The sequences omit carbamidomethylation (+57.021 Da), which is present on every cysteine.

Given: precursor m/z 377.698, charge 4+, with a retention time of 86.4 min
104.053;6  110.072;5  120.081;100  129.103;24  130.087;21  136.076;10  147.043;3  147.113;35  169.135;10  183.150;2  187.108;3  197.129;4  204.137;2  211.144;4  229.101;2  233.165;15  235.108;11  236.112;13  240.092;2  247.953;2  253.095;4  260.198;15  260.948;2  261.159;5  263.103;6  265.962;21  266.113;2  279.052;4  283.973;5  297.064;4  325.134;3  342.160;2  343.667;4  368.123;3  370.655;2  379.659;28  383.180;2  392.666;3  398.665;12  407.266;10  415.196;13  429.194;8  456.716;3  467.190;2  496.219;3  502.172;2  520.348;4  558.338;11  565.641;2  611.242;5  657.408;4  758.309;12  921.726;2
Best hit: FDKDHDVMLFLK (0.99)
Modified residues: none | Theoretical neutral mass: 1506.7541 Da | Intensity explained: 67% | Bonds covered: 7 of 11 | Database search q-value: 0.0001 | Residues the ladder does not order: F1-D2, K3-D6
Peak identities: 147.113 -> y1+; 260.198 -> y2+; 407.266 -> y3+; 204.137 -> y3++; 520.348 -> y4+; 263.103 -> b2+; 758.309 -> b6+; 379.659 -> b6++; 429.194 -> b7++; 129.103 -> y1-H2O+; 130.087 -> y1-NH3+; 370.655 -> b6-H2O++; 235.108 -> a2+; 233.165 -> internal LF-CO; 253.095 -> internal DH; 261.159 -> internal LF; 368.123 -> internal DHD; 467.190 -> internal DHDV; 496.219 -> internal DKDH; 104.053 -> imm. M; 110.072 -> imm. H; 120.081 -> imm. F

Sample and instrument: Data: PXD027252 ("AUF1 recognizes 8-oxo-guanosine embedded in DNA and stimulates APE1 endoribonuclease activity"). Species of origin: Homo sapiens. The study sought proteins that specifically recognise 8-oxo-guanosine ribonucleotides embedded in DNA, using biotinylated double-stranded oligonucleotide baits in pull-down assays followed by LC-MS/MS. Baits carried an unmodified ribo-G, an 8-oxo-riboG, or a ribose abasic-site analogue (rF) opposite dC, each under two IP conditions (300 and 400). The protease here was trypsin. Measured on Q Exactive (HCD).